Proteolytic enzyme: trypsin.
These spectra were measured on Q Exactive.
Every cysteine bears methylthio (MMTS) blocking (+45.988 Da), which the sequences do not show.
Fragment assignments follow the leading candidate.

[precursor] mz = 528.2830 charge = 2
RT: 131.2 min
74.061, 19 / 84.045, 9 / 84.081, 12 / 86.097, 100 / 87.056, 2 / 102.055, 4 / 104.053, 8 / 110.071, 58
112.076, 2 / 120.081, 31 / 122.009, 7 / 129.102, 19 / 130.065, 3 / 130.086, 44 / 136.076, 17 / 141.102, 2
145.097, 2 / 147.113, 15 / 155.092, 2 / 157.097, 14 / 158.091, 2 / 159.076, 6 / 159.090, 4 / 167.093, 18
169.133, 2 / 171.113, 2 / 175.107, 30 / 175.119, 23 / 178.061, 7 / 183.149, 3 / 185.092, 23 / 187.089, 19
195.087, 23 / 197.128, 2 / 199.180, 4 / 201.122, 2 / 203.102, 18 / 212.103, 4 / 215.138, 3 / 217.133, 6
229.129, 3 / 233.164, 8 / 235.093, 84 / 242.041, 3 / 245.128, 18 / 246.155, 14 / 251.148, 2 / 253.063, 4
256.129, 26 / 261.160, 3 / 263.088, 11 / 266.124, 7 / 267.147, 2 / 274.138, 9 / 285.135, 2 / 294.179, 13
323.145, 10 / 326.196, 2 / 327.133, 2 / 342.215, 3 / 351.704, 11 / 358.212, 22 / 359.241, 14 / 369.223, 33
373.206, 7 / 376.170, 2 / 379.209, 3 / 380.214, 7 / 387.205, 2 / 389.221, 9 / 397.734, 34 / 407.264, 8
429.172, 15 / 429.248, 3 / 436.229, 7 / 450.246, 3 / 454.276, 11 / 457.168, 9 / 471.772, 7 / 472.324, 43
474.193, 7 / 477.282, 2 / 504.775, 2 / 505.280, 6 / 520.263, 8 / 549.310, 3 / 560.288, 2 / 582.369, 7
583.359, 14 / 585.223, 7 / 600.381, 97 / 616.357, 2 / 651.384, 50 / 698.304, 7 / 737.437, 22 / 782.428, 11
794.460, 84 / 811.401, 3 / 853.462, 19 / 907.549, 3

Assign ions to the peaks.
147.11 y1 +K | 294.18 y2 +F | 407.26 y3 +L | 651.38 y5 +PF | 326.20 y5 2+ | 782.43 y6 +M | 853.46 y7 +A | 203.10 b2 +TT | 274.14 b3 +A | 129.10 y1-H2O | 130.09 y1-NH3 | 185.09 b2-H2O | 256.13 b3-H2O | 74.06 a1 | 175.11 a2 | 358.21 internal PFL | 376.17 internal MPF | 505.28 internal PFLF | 84.08 Imm-K-NH3 | 86.10 Imm-L/I | 104.05 Imm-M | 120.08 Imm-F

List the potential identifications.
TTAMPFLFK
Reliability: 0.99

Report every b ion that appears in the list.
b2 and b3.

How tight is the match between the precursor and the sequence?
Calc. m/z 528.2833, error -0.7 ppm.

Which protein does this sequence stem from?
Phosphate system positive regulatory protein PHO81 (PHO81, P17442), residues 821 to 829.

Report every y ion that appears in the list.
y1, y2, y3, y5, y6 and y7.